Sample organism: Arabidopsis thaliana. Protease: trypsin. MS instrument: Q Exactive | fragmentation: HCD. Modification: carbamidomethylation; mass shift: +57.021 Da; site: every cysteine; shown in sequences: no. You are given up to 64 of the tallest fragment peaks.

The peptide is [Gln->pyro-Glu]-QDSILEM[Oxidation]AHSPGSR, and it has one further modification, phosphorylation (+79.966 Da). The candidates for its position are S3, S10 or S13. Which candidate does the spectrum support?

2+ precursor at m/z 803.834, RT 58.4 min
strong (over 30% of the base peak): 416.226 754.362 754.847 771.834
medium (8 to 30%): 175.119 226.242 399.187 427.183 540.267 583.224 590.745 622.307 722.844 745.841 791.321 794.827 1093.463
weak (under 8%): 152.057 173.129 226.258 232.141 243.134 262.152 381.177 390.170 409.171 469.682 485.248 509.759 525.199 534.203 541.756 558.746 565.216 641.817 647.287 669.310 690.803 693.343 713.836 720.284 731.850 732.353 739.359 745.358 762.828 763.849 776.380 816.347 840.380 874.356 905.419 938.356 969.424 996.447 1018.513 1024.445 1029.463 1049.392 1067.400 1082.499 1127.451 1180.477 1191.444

When tested against y2 at 262.152, y4 at 416.226 and b10 at 1191.444, the placement at S10 holds and the placement at S13 does not. There is a fit between b4 at 427.183, b5 at 540.267 and y10²⁺ at 590.745 and S10, and none between b4 at 427.183, b5 at 540.267 and y10²⁺ at 590.745 and S3. Assigned site S10: [Gln->pyro-Glu]-QDSILEM[Oxidation]AHS[Phospho]PGSR.

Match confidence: 0.99
Peak labels: y1 (175.12), int LE (243.13), y2 (262.15), int LEM[Oxidation] (390.17), a4 (399.19), b4-H2O (409.17), y4 (416.23), b4 (427.18), y8²⁺ (469.68), y5-H3PO4 (485.25), y9-H2O²⁺ (525.20), y9²⁺ (534.20), b5 (540.27), y10-H3PO4²⁺ (541.76), y10-CH4SO²⁺ (558.75), y5-H2O (565.22), y5 (583.22), y10²⁺ (590.75), y6-H3PO4 (622.31), y12-H3PO4²⁺ (641.82), y11²⁺ (647.29), b6 (669.31), y12²⁺ (690.80), y7-H3PO4 (693.34), y6 (720.28), precursor-H3PO4²⁺ (754.85), precursor-CH4SO²⁺ (771.83), y7 (791.32), precursor-H2O²⁺ (794.83), b7 (816.35), y8-H3PO4 (840.38), y8-CH4SO (874.36), y8 (938.36), y9-H3PO4 (969.42), a9 (996.45), b9 (1024.45), y9-H2O (1049.39), y9 (1067.40), y10-H3PO4 (1082.50), b10-H3PO4 (1093.46), y10 (1180.48), b10 (1191.44)